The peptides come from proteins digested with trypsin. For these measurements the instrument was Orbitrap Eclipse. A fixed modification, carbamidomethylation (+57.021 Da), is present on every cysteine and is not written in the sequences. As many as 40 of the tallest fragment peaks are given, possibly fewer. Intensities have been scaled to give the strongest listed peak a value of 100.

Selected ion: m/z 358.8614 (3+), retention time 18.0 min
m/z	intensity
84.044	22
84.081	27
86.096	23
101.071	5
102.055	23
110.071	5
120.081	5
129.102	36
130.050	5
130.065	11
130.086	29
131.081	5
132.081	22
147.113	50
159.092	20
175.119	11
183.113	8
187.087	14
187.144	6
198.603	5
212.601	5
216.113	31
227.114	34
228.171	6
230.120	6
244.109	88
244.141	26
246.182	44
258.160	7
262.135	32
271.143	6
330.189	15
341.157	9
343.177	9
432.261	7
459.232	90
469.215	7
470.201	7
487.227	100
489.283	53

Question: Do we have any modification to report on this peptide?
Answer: No modification to report.

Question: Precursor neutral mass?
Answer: Mass (neutral) 1073.562 Da, computed as (m/z − 1.00728) × 3.

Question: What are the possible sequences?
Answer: SRNEVGWVK
Posterior probability: 99%
Close rivals: none close

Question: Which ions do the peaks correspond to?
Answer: imm. E-H2O 84.04; imm. K-NH3 84.08; imm. E 102.06; y1-H2O 129.10; y1-NH3 130.09; y1 147.11; imm. W 159.09; internal-GW-CO 216.11; b2-NH3 227.11; y2-H2O 228.17; internal-GW 244.11; b2 244.14; y2 246.18; a3 330.19; b3-NH3 341.16; internal-VGW 343.18; y3 432.26; a4 459.23; b4-H2O 469.22; b4-NH3 470.20; b4 487.23; y4 489.28